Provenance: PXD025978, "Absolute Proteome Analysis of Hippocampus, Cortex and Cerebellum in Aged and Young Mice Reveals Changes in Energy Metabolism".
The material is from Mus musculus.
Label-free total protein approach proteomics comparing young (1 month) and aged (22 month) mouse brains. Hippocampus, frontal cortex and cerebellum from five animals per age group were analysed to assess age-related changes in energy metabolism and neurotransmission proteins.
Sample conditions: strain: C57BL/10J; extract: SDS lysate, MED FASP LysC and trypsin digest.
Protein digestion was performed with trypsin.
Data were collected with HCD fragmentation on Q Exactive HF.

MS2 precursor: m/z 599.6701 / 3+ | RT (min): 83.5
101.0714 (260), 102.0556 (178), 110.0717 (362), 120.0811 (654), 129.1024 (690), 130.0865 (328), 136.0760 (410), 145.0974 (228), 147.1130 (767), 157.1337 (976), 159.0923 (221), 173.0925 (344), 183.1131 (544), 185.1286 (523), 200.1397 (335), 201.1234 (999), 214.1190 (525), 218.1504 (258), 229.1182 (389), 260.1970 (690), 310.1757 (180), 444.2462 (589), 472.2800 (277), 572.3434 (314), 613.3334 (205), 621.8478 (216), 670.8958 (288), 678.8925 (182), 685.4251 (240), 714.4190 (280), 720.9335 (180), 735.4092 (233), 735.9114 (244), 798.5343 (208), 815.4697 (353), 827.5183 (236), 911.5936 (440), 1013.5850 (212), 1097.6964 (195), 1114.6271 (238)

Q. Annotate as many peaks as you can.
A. 147.1130 = y1, 260.1970 = y2, 472.2800 = y4, 714.4190 = y6, 1013.5850 = y8, 1114.6271 = y9, 621.8478 = y10 2+, 735.4092 = y12 2+, 229.1182 = b2, 129.1024 = y1-H2O, 130.0865 = y1-NH3, 613.3334 = y10-NH3 2+, 310.1757 = b3-H2O, 102.0556 = a1, 201.1234 = a2, 101.0714 = imm(Q), 159.0923 = imm(W), 735.9114 = y12 2+ M+1

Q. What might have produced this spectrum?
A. EVVNIQTWINKPDIK 0.99